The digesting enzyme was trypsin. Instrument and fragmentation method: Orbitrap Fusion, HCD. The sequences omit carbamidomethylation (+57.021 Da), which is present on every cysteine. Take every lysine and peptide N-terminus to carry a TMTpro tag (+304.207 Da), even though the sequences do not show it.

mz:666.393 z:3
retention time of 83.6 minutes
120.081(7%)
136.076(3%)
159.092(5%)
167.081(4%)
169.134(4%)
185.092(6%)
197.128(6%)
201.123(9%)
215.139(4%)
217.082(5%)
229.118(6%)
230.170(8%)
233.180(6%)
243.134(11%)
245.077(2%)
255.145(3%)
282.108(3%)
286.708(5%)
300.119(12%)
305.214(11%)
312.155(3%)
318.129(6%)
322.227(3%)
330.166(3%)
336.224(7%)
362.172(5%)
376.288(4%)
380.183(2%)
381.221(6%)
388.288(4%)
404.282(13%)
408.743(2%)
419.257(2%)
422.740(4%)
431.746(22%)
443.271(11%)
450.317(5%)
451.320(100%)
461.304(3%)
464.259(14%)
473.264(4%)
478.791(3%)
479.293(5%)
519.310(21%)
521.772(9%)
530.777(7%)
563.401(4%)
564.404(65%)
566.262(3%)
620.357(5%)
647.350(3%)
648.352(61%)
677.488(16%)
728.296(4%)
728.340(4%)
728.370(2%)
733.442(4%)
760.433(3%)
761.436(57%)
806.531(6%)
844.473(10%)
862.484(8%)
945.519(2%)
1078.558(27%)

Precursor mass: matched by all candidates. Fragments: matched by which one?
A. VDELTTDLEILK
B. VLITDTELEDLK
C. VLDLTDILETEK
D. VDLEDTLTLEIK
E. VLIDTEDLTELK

The answer is VDELTTDLEILK, option A. Tally of matched b and y ions: 10 for A, 3 for B, 2 for C, 6 for D and 3 for E.

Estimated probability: 0.99
Ions assigned: 451.320 y1 +K, 564.404 y2 +L, 677.488 y3 +I, 806.531 y4 +E, 404.282 b1 +V, 519.310 b2 +D, 648.352 b3 +E, 761.436 b4 +L, 862.484 b5 +T, 1078.558 b7 +TD, 844.473 b5-H2O, 945.519 b6-H2O, 376.288 a1, 620.357 a3, 733.442 a4, 197.128 internal LT-H2O, 201.123 internal DL-CO, 215.139 internal LT, 217.082 internal TD, 229.118 internal DL, 243.134 internal EL, 245.077 internal DE, 300.119 internal TTD-H2O, 312.155 internal TDL-H2O, 318.129 internal TTD, 330.166 internal TDL, 305.214 whole tag